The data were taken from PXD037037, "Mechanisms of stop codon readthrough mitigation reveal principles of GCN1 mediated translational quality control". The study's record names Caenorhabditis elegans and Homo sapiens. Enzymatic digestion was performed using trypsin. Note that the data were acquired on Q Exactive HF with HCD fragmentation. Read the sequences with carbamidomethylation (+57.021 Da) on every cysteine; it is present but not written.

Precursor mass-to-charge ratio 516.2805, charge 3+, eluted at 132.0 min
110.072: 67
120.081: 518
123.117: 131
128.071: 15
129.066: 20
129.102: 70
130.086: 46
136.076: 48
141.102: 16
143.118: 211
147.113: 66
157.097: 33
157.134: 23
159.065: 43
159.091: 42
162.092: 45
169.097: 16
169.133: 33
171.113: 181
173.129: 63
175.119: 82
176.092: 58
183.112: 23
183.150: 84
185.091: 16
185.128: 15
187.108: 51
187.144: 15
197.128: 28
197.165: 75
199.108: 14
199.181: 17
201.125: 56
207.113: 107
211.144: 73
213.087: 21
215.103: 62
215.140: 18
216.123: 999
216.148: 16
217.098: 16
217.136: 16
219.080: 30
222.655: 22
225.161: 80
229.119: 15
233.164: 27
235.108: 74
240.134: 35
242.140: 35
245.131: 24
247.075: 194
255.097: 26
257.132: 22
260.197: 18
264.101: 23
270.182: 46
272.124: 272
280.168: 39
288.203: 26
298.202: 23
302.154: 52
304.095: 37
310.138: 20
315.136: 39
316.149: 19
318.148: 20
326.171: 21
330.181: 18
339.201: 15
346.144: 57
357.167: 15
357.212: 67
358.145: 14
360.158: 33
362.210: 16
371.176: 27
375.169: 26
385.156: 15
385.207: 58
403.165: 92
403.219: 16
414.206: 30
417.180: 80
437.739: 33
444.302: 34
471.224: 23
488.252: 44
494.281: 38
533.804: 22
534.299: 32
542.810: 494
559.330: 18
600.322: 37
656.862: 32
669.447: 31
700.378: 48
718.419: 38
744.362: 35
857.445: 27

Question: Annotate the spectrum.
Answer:
120.081 imm(F)
175.119 y1+
207.113 a2+
217.098 b2-H2O+
222.655 y3++
235.108 b2+
280.168 y4++
288.203 y2+
316.149 internal SLD
326.171 internal LDP
330.181 b3-H2O+
437.739 y7++
444.302 y3+
494.281 y8++
533.804 y9-H2O++
534.299 y9-NH3++
542.810 y9++
559.330 y4+
600.322 y10++
656.862 y11++
700.378 y12++
744.362 y6-NH3+
857.445 y7-NH3+

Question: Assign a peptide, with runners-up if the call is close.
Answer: FSLDPLISDDRLR (confidence 0.99)

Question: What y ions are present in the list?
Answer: y1, y2, y3, y4, y7, y8, y9, y10, y11 and y12.

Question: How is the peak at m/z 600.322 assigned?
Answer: Ion: y10++. m/z: 600.322. Corresponds to the last 10 residues (DPLISDDRLR), charge 2+.

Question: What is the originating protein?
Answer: TM2 domain-containing protein ZK858.5 (ZK858.5, Q94421, Caenorhabditis elegans), residues 362 to 374.

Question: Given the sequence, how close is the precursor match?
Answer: Compared with the calculated m/z (516.2790), the error amounts to +2.9 ppm.